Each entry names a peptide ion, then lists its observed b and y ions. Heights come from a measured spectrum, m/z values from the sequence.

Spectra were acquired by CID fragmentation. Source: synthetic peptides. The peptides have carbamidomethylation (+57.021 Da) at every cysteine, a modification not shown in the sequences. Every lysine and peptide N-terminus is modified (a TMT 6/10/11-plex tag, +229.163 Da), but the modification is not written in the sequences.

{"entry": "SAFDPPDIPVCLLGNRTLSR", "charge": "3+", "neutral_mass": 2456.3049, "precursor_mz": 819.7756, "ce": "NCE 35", "ms2": [[317.202, 1, "b(1)"], [388.239, 3, "b(2)"], [535.308, 4, "b(3)"], [632.384, 2, "y(5)"], [650.335, 93, "b(4)"], [693.388, 3, "y(12)²⁺"], [749.930, 45, "y(13)²⁺"], [803.448, 1, "y(7)"], [807.443, 5, "y(14)²⁺"], [855.970, 1, "y(15)²⁺"], [904.496, 100, "y(16)²⁺"], [959.467, 10, "b(7)"], [962.009, 1, "y(17)²⁺"], [1035.544, 1, "y(18)²⁺"], [1042.046, 1, "b(17)²⁺"], [1072.551, 3, "b(8)"], [1142.104, 2, "b(19)²⁺"]]}

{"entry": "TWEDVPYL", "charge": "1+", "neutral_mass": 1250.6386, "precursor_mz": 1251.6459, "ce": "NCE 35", "ms2": [[517.297, 2, "b(2)"], [646.340, 7, "b(3)"], [761.367, 100, "b(4)"], [860.435, 79, "b(5)"], [957.488, 3, "b(6)"], [1120.551, 11, "b(7)"]]}

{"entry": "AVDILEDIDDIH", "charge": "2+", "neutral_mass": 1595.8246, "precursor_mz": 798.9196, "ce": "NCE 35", "ms2": [[269.161, 12, "y(2)"], [301.207, 4, "b(1)"], [384.188, 8, "y(3)"], [400.276, 7, "b(2)"], [428.688, 3, "y(7)²⁺"], [499.215, 8, "y(4)"], [515.303, 40, "b(3)"], [599.285, 1, "y(10)²⁺"], [612.299, 23, "y(5)"], [628.387, 30, "b(4)"], [727.326, 15, "y(6)"], [741.471, 42, "b(5)"], [856.368, 6, "y(7)"], [870.513, 42, "b(6)"], [969.452, 6, "y(8)"], [985.540, 90, "b(7)"], [1082.536, 19, "y(9)"], [1098.624, 19, "b(8)"], [1197.563, 5, "y(10)"], [1213.651, 29, "b(9)"], [1296.632, 3, "y(11)"], [1328.678, 100, "b(10)"], [1441.762, 97, "b(11)"]]}

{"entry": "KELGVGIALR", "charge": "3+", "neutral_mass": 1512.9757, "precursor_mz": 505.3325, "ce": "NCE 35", "ms2": [[175.119, 9, "y(1)"], [288.203, 1, "y(2)"], [294.218, 5, "b(1)²⁺"], [359.240, 38, "y(3)"], [415.281, 14, "b(3)²⁺"], [443.792, 14, "b(4)²⁺"], [472.324, 2, "y(4)"], [493.326, 16, "b(5)²⁺"], [521.837, 23, "b(6)²⁺"], [529.346, 9, "y(5)"], [578.379, 52, "b(7)²⁺"], [587.428, 1, "b(1)"], [613.897, 100, "b(8)²⁺"], [628.414, 4, "y(6)"], [670.439, 31, "b(9)²⁺"], [685.436, 16, "y(7)"], [798.520, 11, "y(8)"], [927.562, 4, "y(9)"]]}

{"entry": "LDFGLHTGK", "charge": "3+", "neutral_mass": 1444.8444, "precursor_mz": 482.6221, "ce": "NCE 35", "ms2": [[336.206, 26, "y(4)²⁺"], [343.254, 1, "b(1)"], [376.276, 10, "y(1)"], [392.748, 2, "y(5)²⁺"], [421.258, 2, "y(6)²⁺"], [433.297, 62, "y(2)"], [456.761, 45, "b(6)²⁺"], [458.281, 100, "b(2)"], [494.793, 98, "y(7)²⁺"], [507.285, 26, "b(7)²⁺"], [534.345, 88, "y(3)"], [535.795, 26, "b(8)²⁺"], [552.306, 1, "y(8)²⁺"], [605.350, 2, "b(3)"], [662.371, 12, "b(4)"], [671.404, 5, "y(4)"], [775.455, 66, "b(5)"]]}

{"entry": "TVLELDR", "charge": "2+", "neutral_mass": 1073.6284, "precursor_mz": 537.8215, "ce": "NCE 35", "ms2": [[175.119, 36, "y(1)"], [290.146, 1, "y(2)"], [331.218, 8, "b(1)"], [403.230, 27, "y(3)"], [430.286, 14, "b(2)"], [532.273, 2, "y(4)"], [543.370, 12, "b(3)"], [645.357, 10, "y(5)"], [672.413, 54, "b(4)"], [744.425, 12, "y(6)"], [785.497, 14, "b(5)"], [900.524, 100, "b(6)"]]}